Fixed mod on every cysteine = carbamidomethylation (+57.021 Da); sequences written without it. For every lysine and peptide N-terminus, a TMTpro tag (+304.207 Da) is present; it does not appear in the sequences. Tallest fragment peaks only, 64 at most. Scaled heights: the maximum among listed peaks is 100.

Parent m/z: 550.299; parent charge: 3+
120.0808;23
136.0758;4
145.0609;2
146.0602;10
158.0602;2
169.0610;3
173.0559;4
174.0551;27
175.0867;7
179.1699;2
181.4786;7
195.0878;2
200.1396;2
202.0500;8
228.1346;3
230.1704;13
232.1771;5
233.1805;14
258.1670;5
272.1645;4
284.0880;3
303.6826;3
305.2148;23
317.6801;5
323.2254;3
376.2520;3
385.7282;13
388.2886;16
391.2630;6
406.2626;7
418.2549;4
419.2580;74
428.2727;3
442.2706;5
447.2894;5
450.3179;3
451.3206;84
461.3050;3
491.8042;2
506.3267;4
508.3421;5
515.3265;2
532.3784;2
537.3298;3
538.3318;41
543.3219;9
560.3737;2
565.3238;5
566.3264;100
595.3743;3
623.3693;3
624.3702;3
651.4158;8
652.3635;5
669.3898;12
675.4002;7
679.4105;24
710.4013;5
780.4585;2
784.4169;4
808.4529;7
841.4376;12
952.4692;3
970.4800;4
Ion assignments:
451.3206	y1 +K
669.3898	y2 +W[Dioxidation]
784.4169	y3 +D
841.4376	y4 +G
970.4800	y5 +E
419.2580	b1 +N
566.3264	b2 +F
679.4105	b3 +L
808.4529	b4 +E
652.3635	y2-17
952.4692	y5-18
391.2630	a1
538.3318	a2
651.4158	a3
780.4585	a4
145.0609	GD-28 internal
173.0559	GD internal
120.0808	imm(F)
305.2148	intact tag
Candidate peptides:
1. NFLEGDW[Dioxidation]K (prob. 0.90)
Modifications: dioxidation on W7
Elemental formula: C63[13C]14H115N13[15N]4O22
Explained intensity: 64%
Cleavages seen: 7 of 7
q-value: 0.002
Neutral mass: 1647.875 Da

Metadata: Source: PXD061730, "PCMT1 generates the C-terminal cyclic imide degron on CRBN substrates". Species in the dataset: Homo sapiens and Mus musculus. Digestion enzyme: trypsin. Which instrument and fragmentation? Orbitrap Eclipse and HCD.